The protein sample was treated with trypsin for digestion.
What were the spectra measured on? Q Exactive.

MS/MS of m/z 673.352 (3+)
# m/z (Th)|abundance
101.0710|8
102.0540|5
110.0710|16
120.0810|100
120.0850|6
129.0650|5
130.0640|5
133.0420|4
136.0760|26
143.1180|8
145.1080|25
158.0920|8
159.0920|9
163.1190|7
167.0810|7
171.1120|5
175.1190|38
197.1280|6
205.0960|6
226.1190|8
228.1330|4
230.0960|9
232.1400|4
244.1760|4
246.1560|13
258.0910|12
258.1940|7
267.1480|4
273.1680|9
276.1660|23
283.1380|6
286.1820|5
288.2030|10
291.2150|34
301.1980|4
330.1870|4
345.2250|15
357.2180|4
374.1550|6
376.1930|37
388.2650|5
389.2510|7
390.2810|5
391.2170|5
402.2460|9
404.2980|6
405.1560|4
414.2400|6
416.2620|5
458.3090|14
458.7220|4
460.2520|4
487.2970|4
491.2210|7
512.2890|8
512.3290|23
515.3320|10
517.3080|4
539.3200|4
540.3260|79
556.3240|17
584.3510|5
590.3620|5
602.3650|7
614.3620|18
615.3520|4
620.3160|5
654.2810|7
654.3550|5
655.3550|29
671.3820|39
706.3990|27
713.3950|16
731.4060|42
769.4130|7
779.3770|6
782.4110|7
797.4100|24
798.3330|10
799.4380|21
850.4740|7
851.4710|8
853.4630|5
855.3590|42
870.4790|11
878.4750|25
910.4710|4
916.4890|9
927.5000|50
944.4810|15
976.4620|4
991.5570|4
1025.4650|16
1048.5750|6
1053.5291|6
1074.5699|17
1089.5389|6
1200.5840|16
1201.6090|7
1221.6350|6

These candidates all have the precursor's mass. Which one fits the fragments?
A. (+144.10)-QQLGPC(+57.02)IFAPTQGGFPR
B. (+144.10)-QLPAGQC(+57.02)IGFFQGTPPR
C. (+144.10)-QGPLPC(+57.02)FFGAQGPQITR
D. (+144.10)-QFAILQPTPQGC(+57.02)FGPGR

Candidate C: (+144.10)-QGPLPC(+57.02)FFGAQGPQITR. b and y ions matched to peaks: 3 for A, 3 for B, 16 for C and 4 for D.

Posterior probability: 0.99
Fragment annotation: 101.0710 immonium Q; 120.0810 immonium F; 133.0420 immonium C(cam); 145.1080 tag ion; 158.0920 y1-NH3; 175.1190 y1; 273.1680 b1; 276.1660 y2; 283.1380 QGP internal; 330.1870 b2; 389.2510 y3; 391.2170 y7-H2O²⁺; 405.1560 PC(+57.02)F internal; 512.3290 a4; 517.3080 y4; 540.3260 b4; 614.3620 y5; 654.3550 y6-NH3; 671.3820 y6; 769.4130 a6; 782.4110 y7-NH3; 797.4100 b6; 799.4380 y7; 870.4790 y8; 910.4710 y9-NH3; 916.4890 a7; 927.5000 y9; 944.4810 b7; 1074.5699 y10; 1221.6350 y11